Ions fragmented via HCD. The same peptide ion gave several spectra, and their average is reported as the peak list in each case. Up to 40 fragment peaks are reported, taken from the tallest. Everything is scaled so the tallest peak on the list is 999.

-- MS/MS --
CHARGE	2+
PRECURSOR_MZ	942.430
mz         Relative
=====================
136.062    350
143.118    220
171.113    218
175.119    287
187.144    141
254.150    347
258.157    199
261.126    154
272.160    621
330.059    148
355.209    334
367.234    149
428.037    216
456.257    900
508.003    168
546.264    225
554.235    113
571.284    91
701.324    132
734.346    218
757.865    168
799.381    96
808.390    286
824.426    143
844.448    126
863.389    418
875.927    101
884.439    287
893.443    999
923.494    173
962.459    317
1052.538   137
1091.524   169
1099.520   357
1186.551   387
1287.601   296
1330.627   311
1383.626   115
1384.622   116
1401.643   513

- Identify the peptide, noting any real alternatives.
  GITINTSHVEYDTPT[+79.9663]R
Probability correct: 0.85
Other possibilities: GITINTSHVEYDT[+79.9663]PTR (0.10)
Localization is not certain.

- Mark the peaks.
  prec-H3PO4^2 at 893.44, y4-H3PO4 at 456.26, b3 at 272.16, y12-H3PO4 at 1401.64, y7-H3PO4 at 863.39, y10-H3PO4 at 1186.55, y9-H3PO4 at 1099.52, b3-H2O at 254.15, y3-H3PO4 at 355.21, y8-H3PO4 at 962.46, b12 at 1330.63, y11-H3PO4 at 1287.60, y1 at 175.12, y14-H3PO4^2 at 808.39, a2 at 143.12, b2 at 171.11, y6-H3PO4 at 734.35, y2-H3PO4 at 258.16, b9 at 923.49, y13-H3PO4^2 at 757.87, b4-H2O at 367.23, b8 at 824.43, b10 at 1052.54, y12-H3PO4^2 at 701.32, y4 at 554.24, y5-H3PO4 at 571.28